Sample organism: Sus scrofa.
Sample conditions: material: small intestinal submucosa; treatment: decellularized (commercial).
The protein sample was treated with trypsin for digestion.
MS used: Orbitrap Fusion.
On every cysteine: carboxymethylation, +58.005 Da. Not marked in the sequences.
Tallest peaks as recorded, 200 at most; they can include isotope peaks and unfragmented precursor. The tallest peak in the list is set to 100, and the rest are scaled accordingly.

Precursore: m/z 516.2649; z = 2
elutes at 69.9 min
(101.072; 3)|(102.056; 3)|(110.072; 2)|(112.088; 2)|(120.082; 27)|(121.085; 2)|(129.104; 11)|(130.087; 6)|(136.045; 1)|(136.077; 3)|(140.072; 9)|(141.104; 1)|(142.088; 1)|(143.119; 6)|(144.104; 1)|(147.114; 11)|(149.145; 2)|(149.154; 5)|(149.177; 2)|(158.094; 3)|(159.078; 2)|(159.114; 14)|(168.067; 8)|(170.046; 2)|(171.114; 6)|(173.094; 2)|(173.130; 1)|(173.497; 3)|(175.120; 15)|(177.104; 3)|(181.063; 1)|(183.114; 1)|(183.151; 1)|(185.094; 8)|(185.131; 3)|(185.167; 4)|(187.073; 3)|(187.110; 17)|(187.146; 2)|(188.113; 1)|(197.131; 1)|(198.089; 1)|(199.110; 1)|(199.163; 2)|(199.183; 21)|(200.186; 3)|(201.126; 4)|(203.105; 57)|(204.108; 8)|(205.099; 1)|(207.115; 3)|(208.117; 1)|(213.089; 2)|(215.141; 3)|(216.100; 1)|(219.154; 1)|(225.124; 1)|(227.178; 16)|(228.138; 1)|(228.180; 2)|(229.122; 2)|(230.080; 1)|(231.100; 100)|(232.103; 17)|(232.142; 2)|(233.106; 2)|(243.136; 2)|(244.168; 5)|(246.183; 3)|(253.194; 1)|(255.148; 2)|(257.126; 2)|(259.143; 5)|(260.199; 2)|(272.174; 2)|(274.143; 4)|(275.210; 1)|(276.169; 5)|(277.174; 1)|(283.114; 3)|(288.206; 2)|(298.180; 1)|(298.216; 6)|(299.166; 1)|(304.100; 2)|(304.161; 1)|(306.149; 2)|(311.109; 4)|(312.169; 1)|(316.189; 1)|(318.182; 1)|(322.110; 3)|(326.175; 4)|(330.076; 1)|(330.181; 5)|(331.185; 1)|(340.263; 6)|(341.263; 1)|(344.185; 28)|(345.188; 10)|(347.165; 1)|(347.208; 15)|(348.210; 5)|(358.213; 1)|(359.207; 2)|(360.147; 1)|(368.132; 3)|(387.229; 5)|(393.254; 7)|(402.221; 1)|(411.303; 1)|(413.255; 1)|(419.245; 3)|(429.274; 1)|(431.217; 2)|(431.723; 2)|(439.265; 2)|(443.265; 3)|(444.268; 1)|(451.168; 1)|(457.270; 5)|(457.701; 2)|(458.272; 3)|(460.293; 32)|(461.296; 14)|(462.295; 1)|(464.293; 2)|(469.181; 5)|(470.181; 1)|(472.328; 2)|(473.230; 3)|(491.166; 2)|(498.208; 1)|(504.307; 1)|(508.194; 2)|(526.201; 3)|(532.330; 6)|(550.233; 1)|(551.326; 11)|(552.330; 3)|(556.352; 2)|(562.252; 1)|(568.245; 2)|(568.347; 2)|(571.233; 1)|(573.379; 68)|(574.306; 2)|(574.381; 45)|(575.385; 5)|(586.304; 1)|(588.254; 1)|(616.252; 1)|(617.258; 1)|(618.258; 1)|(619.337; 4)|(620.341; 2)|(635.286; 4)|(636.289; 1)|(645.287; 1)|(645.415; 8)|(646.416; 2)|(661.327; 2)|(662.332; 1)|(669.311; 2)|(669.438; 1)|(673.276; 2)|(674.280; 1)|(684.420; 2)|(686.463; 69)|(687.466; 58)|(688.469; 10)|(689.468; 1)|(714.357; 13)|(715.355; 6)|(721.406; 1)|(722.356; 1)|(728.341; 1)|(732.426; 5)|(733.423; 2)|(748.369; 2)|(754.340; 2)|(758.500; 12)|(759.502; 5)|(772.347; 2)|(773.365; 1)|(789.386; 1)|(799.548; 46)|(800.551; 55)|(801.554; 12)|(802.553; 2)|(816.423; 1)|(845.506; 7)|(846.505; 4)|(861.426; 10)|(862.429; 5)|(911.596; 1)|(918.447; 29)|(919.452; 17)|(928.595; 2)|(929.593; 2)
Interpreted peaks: 147.114 [y1 +K], 246.183 [y2 +V], 393.254 [y3 +F], 464.293 [y4 +A], 551.326 [y5 +S], 276.169 [y5^2+], 714.357 [y6 +M(+31.99)], 861.426 [y7 +F], 431.217 [y7^2+], 918.447 [y8 +G], 171.114 [b2 +LG], 318.182 [b3 +F], 568.245 [b5 +M(+31.99)S], 129.104 [y1-H2O], 130.087 [y1-NH3], 550.233 [b5-H2O], 143.119 [a2], 120.082 [F immonium], 121.085 [F immonium isotope], 431.723 [y7^2+ isotope], 552.330 [y5 isotope], 715.355 [y6 isotope], 862.429 [y7 isotope], 919.452 [y8 isotope]
ID: LGFM(+31.99)SAFVK
Estimated probability: 40%
Lower-ranked matches: another sequence or form, probability 60%